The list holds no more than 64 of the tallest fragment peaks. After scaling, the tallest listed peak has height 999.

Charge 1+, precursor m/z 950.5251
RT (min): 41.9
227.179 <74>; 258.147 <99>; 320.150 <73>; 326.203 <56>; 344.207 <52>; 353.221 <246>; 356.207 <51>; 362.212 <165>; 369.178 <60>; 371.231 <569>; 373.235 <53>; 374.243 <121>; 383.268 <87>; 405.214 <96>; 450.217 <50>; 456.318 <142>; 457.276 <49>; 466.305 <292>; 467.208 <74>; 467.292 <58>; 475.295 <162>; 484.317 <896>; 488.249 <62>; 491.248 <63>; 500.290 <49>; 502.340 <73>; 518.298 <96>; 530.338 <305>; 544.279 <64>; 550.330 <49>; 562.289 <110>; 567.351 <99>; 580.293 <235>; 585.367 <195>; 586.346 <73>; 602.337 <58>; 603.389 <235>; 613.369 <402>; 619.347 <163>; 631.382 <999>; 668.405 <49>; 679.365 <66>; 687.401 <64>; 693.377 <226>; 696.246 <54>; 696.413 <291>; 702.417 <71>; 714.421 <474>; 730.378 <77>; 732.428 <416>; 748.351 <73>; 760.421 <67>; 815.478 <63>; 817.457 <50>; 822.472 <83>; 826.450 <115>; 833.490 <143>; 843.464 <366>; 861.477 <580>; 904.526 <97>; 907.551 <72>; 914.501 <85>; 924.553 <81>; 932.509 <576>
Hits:
* EKILFTEA (0.99)
PTMs: none
Monoisotopic mass: 949.5120 Da
Intensity explained: 69%
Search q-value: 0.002
Neutral mass: 949.518 Da
Order not shown by the fragments: E1-K2
Peak identities: internal IL 227.179 | b2 258.147 | y3 320.150 | internal LFT 362.212 | b3 371.231 | internal ILF 374.243 | a4 456.318 | b4-H2O 466.305 | y4 467.208 | b4-NH3 467.292 | internal ILFT 475.295 | b4 484.317 | internal LFTE 491.248 | internal KILF 502.340 | y5-H2O 562.289 | y5 580.293 | a5 603.389 | b5-H2O 613.369 | b5 631.382 | y6 693.377 | b6-H2O 714.421 | b6 732.428 | a7 833.490 | b7-H2O 843.464 | b7 861.477 | p-H2O 932.509

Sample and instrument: Sample source (organism): Homo sapiens. Sample details: material: pancreatic islets; clinical group: non-diabetic donor; treatment: none (untreated); extract: HLA class I-bound peptides (W6/32 immunoprecipitation). Which protease was used? None; the peptides were measured undigested. The instrument was timsTOF SCP.